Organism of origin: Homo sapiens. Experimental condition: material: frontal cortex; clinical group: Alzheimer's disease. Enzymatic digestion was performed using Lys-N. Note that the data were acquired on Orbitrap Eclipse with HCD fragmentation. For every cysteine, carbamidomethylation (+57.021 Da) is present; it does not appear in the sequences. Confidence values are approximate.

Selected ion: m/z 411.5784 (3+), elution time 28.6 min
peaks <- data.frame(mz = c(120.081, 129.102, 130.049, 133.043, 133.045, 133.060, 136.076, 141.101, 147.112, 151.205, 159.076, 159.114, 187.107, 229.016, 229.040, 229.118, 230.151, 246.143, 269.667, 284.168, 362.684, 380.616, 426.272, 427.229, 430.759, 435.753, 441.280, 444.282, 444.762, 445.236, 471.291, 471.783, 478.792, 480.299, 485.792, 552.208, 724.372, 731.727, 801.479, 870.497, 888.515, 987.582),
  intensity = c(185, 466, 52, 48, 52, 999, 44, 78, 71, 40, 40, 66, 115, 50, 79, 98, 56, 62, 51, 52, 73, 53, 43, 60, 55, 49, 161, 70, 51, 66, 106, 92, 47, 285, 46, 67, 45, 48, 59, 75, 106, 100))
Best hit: KTTIKTGASVLN
ID confidence: very high, 99%
Runners-up: none found
Mass error: -0.2 ppm; Matched intensity: 40%; Protein: ATP-dependent RNA helicase DDX1 (DDX1, Q92499); Location: 78-89; Measured neutral mass: 1231.713 Da
What each peak is: 133.060 y1 | 246.143 y2 | 230.151 b2 | 444.282 b4 | 801.479 b8 | 888.515 b9 | 444.762 b9^2+ | 987.582 b10 | 229.118 y2-17 | 426.272 b4-18 | 870.497 b9-18 | 435.753 b9-18^2+